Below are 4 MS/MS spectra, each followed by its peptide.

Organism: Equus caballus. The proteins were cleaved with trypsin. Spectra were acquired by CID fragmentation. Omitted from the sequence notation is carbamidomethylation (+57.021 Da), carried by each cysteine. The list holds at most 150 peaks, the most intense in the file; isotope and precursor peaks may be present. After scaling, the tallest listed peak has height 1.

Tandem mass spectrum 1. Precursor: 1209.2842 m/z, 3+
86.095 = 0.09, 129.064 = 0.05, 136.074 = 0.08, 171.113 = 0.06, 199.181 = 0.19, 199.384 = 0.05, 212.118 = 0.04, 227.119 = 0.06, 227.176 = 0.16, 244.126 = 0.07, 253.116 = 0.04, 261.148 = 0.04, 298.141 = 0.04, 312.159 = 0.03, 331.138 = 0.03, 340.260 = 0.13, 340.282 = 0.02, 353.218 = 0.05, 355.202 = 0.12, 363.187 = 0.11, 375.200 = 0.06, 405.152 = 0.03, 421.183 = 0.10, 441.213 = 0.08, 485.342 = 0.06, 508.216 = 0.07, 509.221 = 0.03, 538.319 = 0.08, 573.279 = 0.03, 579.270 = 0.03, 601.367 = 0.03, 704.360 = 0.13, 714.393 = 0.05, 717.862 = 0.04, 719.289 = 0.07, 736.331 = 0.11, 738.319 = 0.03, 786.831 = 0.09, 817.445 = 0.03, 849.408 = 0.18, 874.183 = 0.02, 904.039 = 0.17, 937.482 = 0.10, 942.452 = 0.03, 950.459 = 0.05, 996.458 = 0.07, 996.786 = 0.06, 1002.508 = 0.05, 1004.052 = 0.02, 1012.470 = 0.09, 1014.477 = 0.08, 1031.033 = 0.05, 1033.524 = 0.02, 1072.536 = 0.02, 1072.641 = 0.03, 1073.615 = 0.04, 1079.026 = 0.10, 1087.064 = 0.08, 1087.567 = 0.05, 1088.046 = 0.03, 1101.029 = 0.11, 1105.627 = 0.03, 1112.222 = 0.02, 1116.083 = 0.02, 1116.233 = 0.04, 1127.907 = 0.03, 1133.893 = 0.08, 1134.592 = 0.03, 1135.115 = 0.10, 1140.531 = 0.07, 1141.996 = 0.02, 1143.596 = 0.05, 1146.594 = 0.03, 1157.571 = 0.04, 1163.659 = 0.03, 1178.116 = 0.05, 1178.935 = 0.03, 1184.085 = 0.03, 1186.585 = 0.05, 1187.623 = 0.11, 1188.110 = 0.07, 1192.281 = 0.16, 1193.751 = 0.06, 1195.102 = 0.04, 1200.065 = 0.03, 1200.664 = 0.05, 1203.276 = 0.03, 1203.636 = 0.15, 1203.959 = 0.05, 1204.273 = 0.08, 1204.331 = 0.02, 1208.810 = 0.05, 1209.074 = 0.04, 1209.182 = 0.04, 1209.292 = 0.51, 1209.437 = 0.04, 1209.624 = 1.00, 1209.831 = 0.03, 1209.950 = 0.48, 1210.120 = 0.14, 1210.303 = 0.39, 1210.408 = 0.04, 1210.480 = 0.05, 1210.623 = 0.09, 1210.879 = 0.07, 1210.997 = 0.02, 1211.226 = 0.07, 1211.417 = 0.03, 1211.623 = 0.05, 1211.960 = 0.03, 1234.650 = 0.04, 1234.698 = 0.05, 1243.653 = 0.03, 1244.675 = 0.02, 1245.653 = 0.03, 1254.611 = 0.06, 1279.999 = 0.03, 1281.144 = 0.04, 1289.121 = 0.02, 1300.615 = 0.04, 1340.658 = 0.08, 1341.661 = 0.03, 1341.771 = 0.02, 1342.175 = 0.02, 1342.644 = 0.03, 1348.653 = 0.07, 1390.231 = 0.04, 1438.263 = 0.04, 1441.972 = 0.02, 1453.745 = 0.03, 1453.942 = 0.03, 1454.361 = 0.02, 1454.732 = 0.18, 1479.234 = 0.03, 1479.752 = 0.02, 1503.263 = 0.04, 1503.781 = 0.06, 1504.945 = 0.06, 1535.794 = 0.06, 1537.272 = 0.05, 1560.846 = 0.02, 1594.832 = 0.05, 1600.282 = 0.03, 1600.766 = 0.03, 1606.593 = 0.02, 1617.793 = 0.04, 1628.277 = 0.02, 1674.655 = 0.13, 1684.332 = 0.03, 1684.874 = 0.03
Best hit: LILSENFLSELHKDSFEGLLSLQYLDLSCNK
Confidence: 0.99
Other candidates: n/a
What each peak is: [(421.183, "y3"), (508.216, "y4"), (736.331, "y6"), (849.408, "y7"), (1012.470, "y8"), (1140.531, "y9"), (1340.658, "y11"), (1453.745, "y12"), (950.459, "y16 2+"), (1184.085, "y20 2+"), (1348.653, "y23 2+"), (1535.794, "y26 2+"), (1600.282, "y27 2+"), (1133.893, "y29 3+"), (227.176, "b2"), (340.260, "b3"), (817.445, "b7"), (1146.594, "b10"), (937.482, "b16 2+"), (1087.064, "b19 2+"), (1143.596, "b20 2+"), (1243.653, "b22 2+"), (1503.263, "b26 2+"), (244.126, "y2-NH3"), (719.289, "y6-NH3"), (538.319, "b5-H2O"), (1134.592, "b20-H2O 2+"), (1178.116, "b21-H2O 2+"), (1234.650, "b22-H2O 2+"), (1594.832, "b28-NH3 2+"), (199.181, "a2"), (1203.276, "parent-H2O 3+"), (375.200, "int NFL"), (86.095, "immonium L/I"), (136.074, "immonium Y"), (509.221, "y4 isotope"), (1087.567, "b19 2+ isotope"), (1341.661, "y11 isotope")]

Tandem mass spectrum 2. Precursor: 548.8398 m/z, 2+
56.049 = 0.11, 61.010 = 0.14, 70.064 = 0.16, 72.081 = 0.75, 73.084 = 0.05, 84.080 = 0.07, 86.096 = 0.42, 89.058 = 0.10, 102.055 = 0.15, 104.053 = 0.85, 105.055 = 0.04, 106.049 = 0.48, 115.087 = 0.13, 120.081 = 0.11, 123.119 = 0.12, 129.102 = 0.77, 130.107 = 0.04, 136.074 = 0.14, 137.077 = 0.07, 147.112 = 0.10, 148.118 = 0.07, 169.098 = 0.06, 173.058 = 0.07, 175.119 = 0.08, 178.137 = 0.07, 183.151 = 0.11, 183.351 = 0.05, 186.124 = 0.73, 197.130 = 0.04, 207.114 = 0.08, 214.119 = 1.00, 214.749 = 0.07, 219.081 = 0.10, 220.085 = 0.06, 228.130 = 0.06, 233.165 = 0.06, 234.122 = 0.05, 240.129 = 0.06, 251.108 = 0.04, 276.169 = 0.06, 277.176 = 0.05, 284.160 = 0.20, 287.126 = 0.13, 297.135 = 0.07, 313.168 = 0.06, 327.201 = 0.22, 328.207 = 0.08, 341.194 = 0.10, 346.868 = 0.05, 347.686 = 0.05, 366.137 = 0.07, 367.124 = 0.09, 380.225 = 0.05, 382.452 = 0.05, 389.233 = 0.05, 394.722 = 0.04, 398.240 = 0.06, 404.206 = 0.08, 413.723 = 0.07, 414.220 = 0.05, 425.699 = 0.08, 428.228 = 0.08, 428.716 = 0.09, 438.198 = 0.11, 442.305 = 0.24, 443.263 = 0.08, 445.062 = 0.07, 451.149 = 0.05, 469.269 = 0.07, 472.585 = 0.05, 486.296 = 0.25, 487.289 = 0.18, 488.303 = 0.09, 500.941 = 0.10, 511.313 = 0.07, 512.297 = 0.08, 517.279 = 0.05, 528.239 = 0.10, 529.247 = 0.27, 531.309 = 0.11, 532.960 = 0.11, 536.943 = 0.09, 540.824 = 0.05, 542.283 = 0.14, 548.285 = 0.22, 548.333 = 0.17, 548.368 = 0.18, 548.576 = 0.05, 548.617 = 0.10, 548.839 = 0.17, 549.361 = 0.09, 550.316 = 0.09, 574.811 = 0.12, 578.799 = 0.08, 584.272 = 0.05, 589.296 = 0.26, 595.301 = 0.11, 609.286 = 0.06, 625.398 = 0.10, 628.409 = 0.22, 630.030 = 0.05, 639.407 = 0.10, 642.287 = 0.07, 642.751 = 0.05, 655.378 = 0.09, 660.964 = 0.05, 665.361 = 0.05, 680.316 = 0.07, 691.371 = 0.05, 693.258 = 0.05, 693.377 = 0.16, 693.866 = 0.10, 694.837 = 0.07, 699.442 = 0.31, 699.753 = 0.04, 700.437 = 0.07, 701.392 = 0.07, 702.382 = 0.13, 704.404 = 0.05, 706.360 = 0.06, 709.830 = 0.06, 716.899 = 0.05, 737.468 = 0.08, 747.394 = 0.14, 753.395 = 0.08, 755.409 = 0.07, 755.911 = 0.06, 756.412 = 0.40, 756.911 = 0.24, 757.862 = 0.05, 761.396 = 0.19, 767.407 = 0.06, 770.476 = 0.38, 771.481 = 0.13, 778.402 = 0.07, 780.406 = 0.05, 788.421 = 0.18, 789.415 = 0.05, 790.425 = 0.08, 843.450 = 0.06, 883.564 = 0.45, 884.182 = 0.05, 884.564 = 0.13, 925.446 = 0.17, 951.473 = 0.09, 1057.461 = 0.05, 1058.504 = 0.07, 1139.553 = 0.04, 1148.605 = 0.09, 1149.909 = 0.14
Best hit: NVLAAVSPVVK
Confidence: 0.99
Other candidates: n/a
What each peak is: [(147.112, "y1"), (442.305, "y4"), (628.409, "y6"), (699.442, "y7"), (770.476, "y8"), (883.564, "y9"), (214.119, "b2"), (327.201, "b3"), (398.240, "b4"), (469.269, "b5"), (655.378, "b7"), (129.102, "y1-H2O"), (380.225, "b4-H2O"), (186.124, "a2"), (548.839, "parent 2+"), (284.160, "int VSP"), (70.064, "immonium P"), (72.081, "immonium V"), (84.080, "immonium K-NH3"), (86.096, "immonium L/I"), (73.084, "immonium V isotope"), (130.107, "y1-H2O isotope"), (328.207, "b3 isotope"), (771.481, "y8 isotope"), (884.564, "y9 isotope")]

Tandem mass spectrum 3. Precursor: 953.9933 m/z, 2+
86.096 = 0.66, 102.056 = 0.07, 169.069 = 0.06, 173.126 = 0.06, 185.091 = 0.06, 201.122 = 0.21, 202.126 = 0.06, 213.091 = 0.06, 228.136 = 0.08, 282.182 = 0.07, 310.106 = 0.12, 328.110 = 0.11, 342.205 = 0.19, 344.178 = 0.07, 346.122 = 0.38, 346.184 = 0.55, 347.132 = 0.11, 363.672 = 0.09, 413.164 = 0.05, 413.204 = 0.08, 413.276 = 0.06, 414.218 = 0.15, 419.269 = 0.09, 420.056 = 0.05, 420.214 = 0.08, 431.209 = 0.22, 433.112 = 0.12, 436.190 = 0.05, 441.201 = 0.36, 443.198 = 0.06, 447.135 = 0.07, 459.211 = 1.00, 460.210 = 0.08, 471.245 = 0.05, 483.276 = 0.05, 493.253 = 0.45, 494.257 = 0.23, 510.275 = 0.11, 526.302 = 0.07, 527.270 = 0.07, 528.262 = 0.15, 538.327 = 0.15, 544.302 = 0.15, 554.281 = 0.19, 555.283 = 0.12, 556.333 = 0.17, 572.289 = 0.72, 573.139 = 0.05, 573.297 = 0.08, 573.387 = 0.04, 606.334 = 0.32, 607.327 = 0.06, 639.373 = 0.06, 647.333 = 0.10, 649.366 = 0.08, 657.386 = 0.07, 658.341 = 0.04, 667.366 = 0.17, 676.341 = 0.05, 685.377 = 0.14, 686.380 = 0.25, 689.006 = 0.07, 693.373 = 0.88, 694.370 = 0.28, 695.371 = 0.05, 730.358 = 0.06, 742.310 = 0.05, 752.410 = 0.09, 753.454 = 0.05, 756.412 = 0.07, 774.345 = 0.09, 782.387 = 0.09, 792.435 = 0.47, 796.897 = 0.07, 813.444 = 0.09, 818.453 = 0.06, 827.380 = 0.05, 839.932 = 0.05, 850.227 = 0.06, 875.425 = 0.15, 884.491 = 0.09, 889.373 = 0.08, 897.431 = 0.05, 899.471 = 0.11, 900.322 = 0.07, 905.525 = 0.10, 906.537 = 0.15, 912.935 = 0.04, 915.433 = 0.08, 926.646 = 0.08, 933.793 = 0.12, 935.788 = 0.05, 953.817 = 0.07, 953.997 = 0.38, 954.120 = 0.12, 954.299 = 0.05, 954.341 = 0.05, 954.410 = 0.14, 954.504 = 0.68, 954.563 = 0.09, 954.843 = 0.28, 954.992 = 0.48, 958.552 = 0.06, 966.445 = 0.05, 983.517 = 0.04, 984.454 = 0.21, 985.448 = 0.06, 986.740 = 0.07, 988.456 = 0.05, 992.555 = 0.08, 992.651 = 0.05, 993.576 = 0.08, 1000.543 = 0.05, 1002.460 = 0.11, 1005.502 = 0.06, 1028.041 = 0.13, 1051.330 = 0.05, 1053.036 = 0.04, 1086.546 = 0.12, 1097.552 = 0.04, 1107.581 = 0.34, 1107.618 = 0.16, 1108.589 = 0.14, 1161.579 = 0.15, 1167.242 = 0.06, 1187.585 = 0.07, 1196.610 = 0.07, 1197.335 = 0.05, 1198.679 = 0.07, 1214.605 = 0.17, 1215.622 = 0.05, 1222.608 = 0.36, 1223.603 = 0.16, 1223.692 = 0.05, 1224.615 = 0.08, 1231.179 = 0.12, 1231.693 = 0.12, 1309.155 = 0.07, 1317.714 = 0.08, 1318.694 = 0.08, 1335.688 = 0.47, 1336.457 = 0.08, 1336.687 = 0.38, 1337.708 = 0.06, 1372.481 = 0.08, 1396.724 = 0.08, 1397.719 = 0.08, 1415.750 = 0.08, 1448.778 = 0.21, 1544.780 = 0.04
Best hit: ETDLLLDDSLVSLFGNR
Confidence: 0.99
Other candidates: n/a
What each peak is: [(346.184, "y3"), (493.253, "y4"), (606.334, "y5"), (693.373, "y6"), (792.435, "y7"), (905.525, "y8"), (992.555, "y9"), (1107.581, "y10"), (1222.608, "y11"), (1335.688, "y12"), (1448.778, "y13"), (346.122, "b3"), (459.211, "b4"), (572.289, "b5"), (685.377, "b6"), (915.433, "b8"), (1002.460, "b9"), (1214.605, "b11"), (676.341, "y6-NH3"), (213.091, "b2-H2O"), (328.110, "b3-H2O"), (441.201, "b4-H2O"), (554.281, "b5-H2O"), (667.366, "b6-H2O"), (782.387, "b7-H2O"), (897.431, "b8-H2O"), (984.454, "b9-H2O"), (1097.552, "b10-H2O"), (1196.610, "b11-H2O"), (1396.724, "b13-H2O"), (102.056, "a1"), (544.302, "a5"), (657.386, "a6"), (953.997, "parent 2+"), (201.122, "int SL"), (342.205, "int DLL"), (413.276, "int LVSL"), (86.096, "immonium L/I"), (202.126, "int SL isotope"), (460.210, "b4 isotope"), (494.257, "y4 isotope"), (555.283, "b5-H2O isotope"), (573.297, "b5 isotope"), (1108.589, "y10 isotope"), (1223.603, "y11 isotope"), (1224.615, "y11 2nd isotope"), (1336.687, "y12 isotope"), (1397.719, "b13-H2O isotope")]

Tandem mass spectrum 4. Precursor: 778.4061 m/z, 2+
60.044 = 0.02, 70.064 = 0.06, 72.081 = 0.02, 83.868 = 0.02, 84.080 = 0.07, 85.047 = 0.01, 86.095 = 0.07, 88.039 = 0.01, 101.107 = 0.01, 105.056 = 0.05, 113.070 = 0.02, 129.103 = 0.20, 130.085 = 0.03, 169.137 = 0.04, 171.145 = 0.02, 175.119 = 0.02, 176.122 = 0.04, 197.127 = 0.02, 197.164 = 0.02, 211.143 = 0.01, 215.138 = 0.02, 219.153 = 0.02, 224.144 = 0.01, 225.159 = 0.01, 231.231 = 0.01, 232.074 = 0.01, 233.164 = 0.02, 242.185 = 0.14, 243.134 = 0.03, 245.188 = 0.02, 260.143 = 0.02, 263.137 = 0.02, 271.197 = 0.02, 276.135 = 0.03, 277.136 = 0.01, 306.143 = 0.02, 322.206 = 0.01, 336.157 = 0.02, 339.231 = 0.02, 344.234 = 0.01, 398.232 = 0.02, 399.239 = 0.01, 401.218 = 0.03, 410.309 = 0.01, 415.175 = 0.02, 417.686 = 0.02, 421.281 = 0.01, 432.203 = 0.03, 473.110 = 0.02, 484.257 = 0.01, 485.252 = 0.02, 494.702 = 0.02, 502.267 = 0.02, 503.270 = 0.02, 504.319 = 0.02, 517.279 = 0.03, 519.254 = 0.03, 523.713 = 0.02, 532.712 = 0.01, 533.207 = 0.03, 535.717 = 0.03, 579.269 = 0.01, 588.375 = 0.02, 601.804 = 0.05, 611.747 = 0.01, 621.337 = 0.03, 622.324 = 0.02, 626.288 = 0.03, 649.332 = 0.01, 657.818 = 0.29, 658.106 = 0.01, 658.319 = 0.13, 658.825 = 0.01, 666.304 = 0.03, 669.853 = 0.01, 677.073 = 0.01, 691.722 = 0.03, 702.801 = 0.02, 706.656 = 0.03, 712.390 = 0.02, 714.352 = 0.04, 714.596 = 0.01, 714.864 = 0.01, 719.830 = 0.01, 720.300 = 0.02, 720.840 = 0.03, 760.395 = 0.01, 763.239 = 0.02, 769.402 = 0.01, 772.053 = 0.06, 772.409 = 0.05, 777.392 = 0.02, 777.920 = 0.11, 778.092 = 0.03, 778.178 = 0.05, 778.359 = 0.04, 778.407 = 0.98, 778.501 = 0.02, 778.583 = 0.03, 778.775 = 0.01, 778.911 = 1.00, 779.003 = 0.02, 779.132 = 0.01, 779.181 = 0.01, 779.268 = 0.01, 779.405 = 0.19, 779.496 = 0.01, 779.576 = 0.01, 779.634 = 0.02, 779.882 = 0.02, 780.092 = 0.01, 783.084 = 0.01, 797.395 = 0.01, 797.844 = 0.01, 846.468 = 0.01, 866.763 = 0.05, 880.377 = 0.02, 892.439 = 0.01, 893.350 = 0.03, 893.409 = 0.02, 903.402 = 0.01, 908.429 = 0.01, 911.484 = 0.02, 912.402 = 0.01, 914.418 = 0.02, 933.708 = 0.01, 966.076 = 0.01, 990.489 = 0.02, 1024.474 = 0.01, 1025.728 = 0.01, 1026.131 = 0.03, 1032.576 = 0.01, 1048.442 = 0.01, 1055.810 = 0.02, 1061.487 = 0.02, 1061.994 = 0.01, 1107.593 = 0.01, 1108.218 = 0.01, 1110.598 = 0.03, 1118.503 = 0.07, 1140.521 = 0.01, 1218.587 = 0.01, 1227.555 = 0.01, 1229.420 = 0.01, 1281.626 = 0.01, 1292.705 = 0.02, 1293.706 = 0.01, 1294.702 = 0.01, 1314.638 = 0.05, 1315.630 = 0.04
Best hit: KLPVGFTFSFPCR
Confidence: 0.99
Other candidates: n/a
What each peak is: [(175.119, "y1"), (432.203, "y3"), (579.269, "y4"), (666.304, "y5"), (914.418, "y7"), (1061.487, "y8"), (1118.503, "y9"), (1314.638, "y11"), (657.818, "y11 2+"), (714.352, "y12 2+"), (242.185, "b2"), (415.175, "y3-NH3"), (225.159, "b2-NH3"), (322.206, "b3-NH3"), (421.281, "b4-NH3"), (1107.593, "b10-NH3"), (101.107, "a1"), (769.402, "parent-H2O 2+"), (778.407, "parent 2+"), (306.143, "int GFT"), (336.157, "int TFS"), (401.218, "int PVGF"), (502.267, "int PVGFT"), (649.332, "int PVGFTF"), (60.044, "immonium S"), (70.064, "immonium P"), (72.081, "immonium V"), (84.080, "immonium K-NH3"), (86.095, "immonium L/I"), (658.319, "y11 2+ isotope"), (658.825, "y11 2+ 2nd isotope")]